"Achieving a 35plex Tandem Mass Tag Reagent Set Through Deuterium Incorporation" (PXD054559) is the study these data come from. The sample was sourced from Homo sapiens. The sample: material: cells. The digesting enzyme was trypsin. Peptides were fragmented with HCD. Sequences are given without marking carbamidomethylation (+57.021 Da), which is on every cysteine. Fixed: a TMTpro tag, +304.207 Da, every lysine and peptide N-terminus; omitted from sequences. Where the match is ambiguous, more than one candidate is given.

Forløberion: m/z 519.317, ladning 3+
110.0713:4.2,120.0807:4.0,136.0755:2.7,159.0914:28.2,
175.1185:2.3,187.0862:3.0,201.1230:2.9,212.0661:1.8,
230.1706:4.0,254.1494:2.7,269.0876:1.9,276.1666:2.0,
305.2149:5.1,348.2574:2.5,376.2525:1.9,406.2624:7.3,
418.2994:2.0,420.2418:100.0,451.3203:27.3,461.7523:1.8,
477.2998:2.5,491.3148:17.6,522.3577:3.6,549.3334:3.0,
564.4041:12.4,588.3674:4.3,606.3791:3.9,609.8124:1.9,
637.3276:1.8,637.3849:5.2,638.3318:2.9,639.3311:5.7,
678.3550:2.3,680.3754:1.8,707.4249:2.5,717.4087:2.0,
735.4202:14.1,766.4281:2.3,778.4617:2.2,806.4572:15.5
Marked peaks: 451.3203 = y1, 564.4041 = y2, 406.2624 = b1, 606.3791 = b3, 735.4202 = b4, 806.4572 = b5, 588.3674 = b3-H2O, 717.4087 = b4-H2O, 707.4249 = a4, 778.4617 = a5, 159.0914 = immonium W, 305.2149 = intact tag
Ranking:
- TISEAWIK	firm
Mods: only the fixed ones | Share of listed intensity explained: 40% | Bond coverage: 6 of 7 | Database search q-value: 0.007 | Source protein: Fanconi anemia group D2 protein (FANCD2, Q9BXW9) | Species: Homo sapiens | Neutral mass: 1554.929 Da | Order not shown by the fragments: I2-S3